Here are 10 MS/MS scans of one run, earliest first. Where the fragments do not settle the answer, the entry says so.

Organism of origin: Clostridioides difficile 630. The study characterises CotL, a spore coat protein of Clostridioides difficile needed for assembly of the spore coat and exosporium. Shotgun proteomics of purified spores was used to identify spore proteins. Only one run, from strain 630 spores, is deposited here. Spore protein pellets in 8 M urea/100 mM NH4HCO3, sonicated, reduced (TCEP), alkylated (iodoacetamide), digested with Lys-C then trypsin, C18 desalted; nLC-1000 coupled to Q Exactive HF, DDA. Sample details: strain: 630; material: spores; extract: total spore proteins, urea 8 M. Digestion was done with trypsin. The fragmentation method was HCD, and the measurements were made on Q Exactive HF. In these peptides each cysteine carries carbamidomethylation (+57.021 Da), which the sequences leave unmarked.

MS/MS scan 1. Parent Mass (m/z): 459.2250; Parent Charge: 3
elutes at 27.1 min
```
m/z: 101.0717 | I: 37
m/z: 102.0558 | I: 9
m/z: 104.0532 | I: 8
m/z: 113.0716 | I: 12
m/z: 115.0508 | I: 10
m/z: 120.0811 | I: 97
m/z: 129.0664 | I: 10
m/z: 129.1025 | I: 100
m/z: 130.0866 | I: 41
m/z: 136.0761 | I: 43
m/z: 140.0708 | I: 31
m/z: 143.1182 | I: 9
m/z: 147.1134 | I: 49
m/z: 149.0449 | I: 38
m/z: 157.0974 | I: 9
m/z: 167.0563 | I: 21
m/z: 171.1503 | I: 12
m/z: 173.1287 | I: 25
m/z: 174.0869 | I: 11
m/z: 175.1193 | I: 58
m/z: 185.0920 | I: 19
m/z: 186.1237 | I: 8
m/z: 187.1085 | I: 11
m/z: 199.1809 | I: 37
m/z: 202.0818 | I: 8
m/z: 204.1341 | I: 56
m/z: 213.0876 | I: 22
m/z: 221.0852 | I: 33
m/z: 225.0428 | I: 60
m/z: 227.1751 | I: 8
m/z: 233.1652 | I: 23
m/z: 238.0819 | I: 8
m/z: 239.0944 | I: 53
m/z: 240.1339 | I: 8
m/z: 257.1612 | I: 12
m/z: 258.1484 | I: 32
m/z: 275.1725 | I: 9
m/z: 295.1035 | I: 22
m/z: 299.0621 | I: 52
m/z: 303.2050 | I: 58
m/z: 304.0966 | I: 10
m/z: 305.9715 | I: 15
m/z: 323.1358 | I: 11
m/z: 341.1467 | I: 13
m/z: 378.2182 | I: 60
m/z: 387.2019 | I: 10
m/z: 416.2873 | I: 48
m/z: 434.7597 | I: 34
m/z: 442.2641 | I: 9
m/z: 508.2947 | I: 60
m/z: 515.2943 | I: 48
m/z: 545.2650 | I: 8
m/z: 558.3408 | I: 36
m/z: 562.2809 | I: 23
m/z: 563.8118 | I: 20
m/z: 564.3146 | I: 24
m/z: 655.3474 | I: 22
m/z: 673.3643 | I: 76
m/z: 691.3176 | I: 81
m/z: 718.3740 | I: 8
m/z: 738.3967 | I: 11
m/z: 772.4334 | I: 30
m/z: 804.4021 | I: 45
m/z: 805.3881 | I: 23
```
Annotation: 147.1134 = y1 +K; 515.2943 = y4 +PDR; 258.1484 = y4++; 673.3643 = y6 +GT; 772.4334 = y7 +V; 202.0818 = b2 +NS; 129.1025 = y1-H2O; 130.0866 = y1-NH3; 655.3474 = y6-H2O; 174.0869 = a2; 104.0532 = M immonium
ID: NSGMDVVGTPDRK
Est. probability: 80%

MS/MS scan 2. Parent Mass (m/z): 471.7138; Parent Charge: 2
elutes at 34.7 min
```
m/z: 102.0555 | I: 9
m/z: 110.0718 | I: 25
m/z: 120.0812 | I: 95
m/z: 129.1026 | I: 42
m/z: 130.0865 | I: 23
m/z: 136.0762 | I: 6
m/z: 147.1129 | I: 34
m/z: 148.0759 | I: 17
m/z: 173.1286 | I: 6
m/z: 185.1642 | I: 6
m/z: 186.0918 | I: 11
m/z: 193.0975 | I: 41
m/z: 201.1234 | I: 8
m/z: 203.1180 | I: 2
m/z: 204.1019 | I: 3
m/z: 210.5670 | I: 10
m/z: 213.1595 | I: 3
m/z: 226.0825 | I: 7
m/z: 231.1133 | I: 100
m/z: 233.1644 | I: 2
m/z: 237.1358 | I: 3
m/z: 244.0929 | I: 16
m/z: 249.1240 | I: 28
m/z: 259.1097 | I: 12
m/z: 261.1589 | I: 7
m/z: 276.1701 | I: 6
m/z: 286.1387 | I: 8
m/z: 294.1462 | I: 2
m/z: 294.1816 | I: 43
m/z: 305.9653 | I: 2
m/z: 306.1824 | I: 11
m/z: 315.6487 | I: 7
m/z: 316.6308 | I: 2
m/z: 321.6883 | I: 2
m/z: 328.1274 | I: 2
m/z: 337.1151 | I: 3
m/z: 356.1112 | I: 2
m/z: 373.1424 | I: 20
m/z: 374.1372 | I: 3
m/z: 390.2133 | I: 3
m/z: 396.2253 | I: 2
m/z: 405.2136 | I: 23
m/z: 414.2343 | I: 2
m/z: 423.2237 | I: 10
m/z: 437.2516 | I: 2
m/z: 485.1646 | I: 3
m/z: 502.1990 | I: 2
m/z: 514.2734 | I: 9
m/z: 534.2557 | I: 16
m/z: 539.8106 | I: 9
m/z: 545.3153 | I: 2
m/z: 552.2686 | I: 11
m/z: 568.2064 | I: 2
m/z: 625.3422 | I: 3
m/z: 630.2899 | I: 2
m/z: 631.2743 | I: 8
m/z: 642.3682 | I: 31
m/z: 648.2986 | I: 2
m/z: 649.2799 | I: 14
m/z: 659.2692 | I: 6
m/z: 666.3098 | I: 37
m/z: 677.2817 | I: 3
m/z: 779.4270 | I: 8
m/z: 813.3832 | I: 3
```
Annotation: 147.1129 = y1 +K; 294.1816 = y2 +F; 423.2237 = y3 +E; 552.2686 = y4 +E; 666.3098 = y5 +N; 813.3832 = y6 +F; 129.1026 = y1-H2O; 130.0865 = y1-NH3; 276.1701 = y2-H2O; 405.2136 = y3-H2O; 534.2557 = y4-H2O; 648.2986 = y5-H2O; 649.2799 = y5-NH3; 259.1097 = b2-H2O; 374.1372 = b3-NH3; 502.1990 = b4-H2O; 102.0555 = a1; 249.1240 = a2; 226.0825 = internal-NE-H2O; 244.0929 = internal-NE; 120.0812 = F immonium
ID: EFNEEFK
Est. probability: 98%
Formula: C43H59N9O15
Calculated monoisotopic mass: 941.4131 Da
Precursor mass error: -0.0 ppm
Bonds covered: 6 of 6

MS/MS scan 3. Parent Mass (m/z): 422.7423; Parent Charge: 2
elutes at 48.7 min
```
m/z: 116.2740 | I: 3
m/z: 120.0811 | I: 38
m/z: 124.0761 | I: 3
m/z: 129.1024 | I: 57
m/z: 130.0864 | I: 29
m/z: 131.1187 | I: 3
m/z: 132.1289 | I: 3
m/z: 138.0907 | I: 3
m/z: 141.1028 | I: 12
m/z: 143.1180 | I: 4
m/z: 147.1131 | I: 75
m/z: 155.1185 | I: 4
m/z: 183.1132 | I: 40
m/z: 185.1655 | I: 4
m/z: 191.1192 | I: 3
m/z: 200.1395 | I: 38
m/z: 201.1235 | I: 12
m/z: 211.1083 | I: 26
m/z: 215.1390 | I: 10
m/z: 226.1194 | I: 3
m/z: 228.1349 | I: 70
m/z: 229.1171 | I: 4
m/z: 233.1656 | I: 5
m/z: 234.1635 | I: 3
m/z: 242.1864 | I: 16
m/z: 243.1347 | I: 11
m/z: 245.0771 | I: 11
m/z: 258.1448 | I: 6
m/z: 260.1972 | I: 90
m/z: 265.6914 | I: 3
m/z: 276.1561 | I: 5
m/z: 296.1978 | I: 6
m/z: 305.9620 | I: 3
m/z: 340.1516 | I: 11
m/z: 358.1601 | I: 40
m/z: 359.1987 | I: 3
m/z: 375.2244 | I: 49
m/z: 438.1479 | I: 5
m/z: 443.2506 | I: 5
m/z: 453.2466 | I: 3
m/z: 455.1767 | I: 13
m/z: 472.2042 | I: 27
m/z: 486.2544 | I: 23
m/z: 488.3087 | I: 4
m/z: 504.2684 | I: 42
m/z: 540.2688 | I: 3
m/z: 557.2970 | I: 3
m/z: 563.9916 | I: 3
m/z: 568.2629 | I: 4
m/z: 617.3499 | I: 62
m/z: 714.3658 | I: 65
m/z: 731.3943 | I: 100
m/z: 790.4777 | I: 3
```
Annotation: 147.1131 = y1 +K; 260.1972 = y2 +L; 375.2244 = y3 +D; 504.2684 = y4 +E; 617.3499 = y5 +I; 731.3943 = y6 +N; 228.1349 = b2 +IN; 129.1024 = y1-H2O; 130.0864 = y1-NH3; 242.1864 = y2-H2O; 486.2544 = y4-H2O; 714.3658 = y6-NH3; 211.1083 = b2-NH3; 568.2629 = b5-NH3; 200.1395 = a2; 201.1235 = internal-DL-CO; 215.1390 = internal-IE-CO; 229.1171 = internal-DL; 243.1347 = internal-IE; 245.0771 = internal-ED; 340.1516 = internal-IED-H2O; 358.1601 = internal-IED; 472.2042 = internal-NIED
ID: INIEDLK
Est. probability: 95%
Formula: C37H65N9O13
Calculated monoisotopic mass: 843.4702 Da
Precursor mass error: -0.2 ppm
Bonds covered: 6 of 6

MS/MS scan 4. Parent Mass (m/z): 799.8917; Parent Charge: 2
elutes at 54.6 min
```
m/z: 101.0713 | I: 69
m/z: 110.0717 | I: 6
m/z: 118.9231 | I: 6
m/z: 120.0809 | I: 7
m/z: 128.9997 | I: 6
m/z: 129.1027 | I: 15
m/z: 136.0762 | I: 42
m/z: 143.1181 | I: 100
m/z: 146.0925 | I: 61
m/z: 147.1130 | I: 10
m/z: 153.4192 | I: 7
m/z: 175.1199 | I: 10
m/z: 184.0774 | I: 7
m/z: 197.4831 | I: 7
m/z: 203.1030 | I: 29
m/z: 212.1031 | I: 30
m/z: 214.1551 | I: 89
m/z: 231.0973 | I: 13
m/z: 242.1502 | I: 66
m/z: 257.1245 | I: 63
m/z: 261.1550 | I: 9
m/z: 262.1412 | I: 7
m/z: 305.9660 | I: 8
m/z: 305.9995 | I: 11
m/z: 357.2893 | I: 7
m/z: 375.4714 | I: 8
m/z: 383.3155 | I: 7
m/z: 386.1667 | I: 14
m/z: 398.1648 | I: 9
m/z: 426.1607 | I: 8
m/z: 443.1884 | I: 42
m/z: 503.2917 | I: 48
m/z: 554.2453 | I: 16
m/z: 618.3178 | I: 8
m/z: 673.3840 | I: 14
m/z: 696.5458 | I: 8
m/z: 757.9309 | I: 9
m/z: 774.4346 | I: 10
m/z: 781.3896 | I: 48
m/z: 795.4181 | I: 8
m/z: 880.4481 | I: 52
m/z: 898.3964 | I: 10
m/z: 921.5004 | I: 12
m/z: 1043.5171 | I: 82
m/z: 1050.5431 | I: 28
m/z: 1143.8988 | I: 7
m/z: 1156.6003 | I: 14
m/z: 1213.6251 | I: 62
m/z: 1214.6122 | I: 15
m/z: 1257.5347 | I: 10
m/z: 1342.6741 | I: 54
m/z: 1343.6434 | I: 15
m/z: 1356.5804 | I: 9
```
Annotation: no ion series assigned
ID: none found

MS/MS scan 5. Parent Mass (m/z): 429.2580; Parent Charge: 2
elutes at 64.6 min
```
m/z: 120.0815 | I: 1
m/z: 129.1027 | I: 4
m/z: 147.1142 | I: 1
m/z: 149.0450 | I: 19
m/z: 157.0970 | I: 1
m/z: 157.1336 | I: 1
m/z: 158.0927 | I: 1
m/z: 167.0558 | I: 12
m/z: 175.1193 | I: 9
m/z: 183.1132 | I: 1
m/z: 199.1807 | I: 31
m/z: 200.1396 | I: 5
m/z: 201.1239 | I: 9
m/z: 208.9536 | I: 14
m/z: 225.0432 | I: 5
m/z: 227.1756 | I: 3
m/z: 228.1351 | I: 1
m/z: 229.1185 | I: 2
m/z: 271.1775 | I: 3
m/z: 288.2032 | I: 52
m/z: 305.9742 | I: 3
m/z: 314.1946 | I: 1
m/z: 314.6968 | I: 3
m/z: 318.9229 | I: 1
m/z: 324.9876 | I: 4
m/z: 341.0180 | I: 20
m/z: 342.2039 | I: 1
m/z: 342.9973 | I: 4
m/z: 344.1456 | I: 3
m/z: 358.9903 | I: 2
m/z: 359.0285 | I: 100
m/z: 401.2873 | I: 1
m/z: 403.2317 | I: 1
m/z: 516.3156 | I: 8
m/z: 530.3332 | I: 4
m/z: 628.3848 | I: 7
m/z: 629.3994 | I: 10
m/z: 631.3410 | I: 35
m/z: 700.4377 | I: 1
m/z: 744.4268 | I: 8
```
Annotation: 175.1193 = y1 +R; 288.2032 = y2 +I; 403.2317 = y3 +D; 516.3156 = y4 +L; 631.3410 = y5 +D; 744.4268 = y6 +I; 227.1756 = b2 +LI; 342.2039 = b3 +D; 158.0927 = y1-NH3; 271.1775 = y2-NH3; 199.1807 = a2; 344.1456 = internal-DLD
ID: LIDLDIR
Est. probability: 95%
Formula: C38H68N10O12
Calculated monoisotopic mass: 856.5018 Da
Precursor mass error: -0.4 ppm
Bonds covered: 6 of 6

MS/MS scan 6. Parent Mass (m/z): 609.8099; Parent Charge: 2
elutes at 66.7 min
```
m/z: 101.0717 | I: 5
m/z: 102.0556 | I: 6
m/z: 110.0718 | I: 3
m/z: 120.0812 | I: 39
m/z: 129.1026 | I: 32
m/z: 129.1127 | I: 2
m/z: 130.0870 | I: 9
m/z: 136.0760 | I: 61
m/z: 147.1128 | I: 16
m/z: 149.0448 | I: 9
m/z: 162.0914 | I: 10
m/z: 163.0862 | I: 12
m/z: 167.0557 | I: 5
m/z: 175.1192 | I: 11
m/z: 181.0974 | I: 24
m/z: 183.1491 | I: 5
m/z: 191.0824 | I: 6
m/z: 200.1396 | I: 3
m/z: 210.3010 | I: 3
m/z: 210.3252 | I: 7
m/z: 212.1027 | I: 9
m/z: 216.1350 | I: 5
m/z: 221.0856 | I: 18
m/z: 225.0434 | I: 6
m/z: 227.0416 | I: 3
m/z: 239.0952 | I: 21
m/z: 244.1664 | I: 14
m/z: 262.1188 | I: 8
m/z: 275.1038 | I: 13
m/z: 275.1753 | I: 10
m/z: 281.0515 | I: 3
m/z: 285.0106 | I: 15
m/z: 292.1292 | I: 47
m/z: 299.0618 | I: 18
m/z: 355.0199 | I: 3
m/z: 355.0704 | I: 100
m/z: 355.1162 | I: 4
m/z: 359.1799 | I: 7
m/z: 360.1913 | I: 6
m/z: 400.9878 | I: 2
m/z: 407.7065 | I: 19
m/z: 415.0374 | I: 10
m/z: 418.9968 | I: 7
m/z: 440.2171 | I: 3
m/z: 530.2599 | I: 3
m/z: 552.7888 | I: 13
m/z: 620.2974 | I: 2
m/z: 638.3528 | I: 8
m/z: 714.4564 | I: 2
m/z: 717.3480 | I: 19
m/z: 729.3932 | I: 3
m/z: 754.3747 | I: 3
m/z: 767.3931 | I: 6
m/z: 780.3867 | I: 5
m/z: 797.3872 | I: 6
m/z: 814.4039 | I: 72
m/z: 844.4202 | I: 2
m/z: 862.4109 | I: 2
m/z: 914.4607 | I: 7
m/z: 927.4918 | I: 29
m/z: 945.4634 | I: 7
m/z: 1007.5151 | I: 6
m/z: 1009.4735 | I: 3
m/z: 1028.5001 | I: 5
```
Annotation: 175.1192 = y1 +R; 620.2974 = y4 +CWV; 717.3480 = y5 +P; 359.1799 = y5++; 814.4039 = y6 +P; 407.7065 = y6++; 927.4918 = y7 +L; 292.1292 = b2 +YQ; 275.1038 = b2-NH3; 101.0717 = Q immonium; 129.1127 = R immonium; 136.0760 = Y immonium
ID: YQLPPCWVR
Est. probability: 80%

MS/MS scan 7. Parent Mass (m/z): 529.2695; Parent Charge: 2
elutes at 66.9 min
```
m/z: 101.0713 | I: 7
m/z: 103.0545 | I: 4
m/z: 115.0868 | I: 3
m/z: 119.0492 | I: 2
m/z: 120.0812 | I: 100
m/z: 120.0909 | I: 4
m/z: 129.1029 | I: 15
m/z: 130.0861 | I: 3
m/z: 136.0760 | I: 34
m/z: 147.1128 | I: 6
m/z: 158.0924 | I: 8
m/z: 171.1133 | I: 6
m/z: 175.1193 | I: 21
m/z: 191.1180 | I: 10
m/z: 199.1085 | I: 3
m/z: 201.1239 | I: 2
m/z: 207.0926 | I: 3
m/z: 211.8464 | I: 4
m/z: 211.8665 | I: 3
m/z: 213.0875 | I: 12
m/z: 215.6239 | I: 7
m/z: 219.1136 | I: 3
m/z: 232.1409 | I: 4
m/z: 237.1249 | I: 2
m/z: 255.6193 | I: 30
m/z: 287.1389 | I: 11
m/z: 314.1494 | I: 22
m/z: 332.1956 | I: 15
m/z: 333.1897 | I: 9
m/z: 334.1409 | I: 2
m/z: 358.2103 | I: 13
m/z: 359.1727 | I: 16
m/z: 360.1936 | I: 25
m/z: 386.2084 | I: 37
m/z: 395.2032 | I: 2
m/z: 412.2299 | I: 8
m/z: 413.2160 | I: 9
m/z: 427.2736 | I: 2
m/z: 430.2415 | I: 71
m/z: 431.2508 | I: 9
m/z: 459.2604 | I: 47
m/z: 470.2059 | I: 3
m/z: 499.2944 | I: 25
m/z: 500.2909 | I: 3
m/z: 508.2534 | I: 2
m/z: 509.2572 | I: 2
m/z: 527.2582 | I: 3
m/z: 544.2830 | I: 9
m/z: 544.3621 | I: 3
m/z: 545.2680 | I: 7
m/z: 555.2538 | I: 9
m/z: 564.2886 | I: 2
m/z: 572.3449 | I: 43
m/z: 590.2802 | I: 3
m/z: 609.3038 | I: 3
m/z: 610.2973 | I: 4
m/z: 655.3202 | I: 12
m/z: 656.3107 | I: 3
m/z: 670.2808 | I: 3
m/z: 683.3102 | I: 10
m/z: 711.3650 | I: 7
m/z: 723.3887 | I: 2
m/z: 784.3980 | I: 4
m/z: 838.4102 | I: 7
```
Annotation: no ion series assigned
ID: unidentified

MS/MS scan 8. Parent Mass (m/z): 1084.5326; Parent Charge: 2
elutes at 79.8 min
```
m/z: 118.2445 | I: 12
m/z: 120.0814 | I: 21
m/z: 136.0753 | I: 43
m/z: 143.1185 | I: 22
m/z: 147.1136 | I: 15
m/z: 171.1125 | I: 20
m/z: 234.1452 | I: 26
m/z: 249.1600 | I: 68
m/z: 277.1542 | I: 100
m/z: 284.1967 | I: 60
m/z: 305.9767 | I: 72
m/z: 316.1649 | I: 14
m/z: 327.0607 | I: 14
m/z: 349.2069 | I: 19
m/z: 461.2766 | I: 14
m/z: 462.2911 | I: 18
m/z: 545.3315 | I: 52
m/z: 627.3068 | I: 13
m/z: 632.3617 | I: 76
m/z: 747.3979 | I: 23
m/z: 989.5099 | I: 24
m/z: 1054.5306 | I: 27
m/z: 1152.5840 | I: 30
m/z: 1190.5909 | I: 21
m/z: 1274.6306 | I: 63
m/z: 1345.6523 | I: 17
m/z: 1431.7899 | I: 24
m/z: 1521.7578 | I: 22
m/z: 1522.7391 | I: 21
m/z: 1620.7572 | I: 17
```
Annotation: 147.1136 = y1 +K; 349.2069 = y3 +TT; 462.2911 = y4 +I; 1054.5306 = y9; 1274.6306 = y11 +GY; 1345.6523 = y12 +A; 1620.7572 = y15 +SGM; 277.1542 = b2 +YL; 461.2766 = b4 +IA; 249.1600 = a2; 136.0753 = Y immonium
ID: YLIASSGMAGYYDSNIITTK
Est. probability: 90%
Formula: C97H150N22O32S
Calculated monoisotopic mass: 2167.0507 Da
Precursor mass error: -0.0 ppm
Bonds covered: 9 of 19

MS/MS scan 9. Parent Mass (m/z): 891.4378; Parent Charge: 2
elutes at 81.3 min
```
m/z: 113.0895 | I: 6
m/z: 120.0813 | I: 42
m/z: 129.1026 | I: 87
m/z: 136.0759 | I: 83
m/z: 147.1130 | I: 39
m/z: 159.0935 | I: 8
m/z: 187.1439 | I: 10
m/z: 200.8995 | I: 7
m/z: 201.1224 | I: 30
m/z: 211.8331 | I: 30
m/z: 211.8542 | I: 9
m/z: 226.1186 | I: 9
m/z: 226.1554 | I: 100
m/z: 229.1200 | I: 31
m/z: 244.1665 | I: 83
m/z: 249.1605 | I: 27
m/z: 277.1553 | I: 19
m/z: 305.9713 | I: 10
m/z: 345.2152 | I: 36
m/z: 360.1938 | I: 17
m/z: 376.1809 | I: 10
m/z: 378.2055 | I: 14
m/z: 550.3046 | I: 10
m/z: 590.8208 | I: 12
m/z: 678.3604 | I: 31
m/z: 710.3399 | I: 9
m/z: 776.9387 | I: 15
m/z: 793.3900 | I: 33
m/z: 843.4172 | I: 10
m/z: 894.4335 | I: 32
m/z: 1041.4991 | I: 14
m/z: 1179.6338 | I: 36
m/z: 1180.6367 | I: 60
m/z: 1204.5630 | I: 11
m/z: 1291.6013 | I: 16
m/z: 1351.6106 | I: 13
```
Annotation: no ion series assigned
ID: unknown

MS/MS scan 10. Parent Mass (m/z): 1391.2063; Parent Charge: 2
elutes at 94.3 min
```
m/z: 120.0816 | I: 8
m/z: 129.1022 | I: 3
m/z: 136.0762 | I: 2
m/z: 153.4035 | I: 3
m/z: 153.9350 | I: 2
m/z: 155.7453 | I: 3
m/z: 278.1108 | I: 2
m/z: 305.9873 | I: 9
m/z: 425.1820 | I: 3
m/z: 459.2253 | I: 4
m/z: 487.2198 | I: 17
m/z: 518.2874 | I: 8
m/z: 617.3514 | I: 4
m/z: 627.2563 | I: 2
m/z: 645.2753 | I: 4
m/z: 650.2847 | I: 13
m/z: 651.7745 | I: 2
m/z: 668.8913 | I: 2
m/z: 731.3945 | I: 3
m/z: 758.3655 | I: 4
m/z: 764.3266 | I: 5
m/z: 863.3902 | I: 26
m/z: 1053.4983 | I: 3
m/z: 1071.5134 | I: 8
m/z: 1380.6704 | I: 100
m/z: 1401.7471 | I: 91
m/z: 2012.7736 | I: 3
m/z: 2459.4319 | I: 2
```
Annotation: no ion series assigned
ID: no confident match